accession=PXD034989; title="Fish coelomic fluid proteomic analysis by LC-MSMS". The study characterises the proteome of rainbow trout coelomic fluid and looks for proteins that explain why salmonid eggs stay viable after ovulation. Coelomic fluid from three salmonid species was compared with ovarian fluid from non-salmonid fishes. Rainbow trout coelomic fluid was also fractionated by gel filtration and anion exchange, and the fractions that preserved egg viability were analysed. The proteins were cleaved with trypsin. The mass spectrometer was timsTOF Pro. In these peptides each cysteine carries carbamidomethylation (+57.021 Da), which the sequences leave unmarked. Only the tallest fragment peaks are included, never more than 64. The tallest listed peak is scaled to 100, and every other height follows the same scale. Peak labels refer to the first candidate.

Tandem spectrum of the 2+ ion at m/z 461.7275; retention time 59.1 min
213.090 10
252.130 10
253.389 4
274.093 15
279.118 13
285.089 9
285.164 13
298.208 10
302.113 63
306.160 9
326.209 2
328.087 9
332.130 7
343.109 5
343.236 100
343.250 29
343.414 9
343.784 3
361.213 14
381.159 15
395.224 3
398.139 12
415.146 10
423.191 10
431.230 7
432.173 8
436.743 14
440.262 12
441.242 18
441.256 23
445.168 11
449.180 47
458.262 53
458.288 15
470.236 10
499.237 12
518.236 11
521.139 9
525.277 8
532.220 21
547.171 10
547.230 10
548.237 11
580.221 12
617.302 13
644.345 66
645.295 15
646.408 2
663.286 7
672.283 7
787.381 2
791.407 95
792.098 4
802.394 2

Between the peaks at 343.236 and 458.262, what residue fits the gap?
A gap of 115.026 fits aspartate (D), residue mass 115.027.

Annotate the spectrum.
343.236 -> y(3); 458.262 -> y(4); 644.345 -> y(5); 791.407 -> y(6); 279.118 -> b(2); 580.221 -> b(4); 326.209 -> y(3)-NH3; 441.242 -> y(4)-NH3; 449.180 -> int FWD

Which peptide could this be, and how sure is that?
* MFWDPVK (0.95)

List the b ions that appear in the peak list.
b2 and b4.